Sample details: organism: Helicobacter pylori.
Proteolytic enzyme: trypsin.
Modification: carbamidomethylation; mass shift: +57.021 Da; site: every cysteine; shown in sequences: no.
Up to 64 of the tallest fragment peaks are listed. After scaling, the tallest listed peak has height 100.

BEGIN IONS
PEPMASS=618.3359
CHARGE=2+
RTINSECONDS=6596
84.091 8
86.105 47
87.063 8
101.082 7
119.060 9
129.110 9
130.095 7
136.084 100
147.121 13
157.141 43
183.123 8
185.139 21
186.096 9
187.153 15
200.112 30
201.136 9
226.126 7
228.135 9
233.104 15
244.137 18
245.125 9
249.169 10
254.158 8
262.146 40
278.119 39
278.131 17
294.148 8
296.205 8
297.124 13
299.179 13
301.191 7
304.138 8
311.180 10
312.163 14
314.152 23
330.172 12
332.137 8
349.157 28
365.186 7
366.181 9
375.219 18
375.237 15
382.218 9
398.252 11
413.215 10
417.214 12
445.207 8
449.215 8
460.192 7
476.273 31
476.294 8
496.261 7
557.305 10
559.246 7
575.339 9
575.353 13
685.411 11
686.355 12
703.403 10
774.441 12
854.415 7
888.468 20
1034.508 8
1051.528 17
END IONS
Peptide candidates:
1. ALYNAQVTLDK	90%
Intensity explained: 14%; Bond coverage: 7 of 10; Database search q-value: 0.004; Measured neutral mass: 1234.657 Da; Specificity: one end was not made by the enzyme; Stretches of unproven order: A1-L2, L9-K11
Fragment annotation: y3 375.219, y4 476.273, y5 575.339, y6 703.403, y7 774.441, y8 888.468, y9 1051.528, y9-NH3 1034.508, b4-NH3 445.207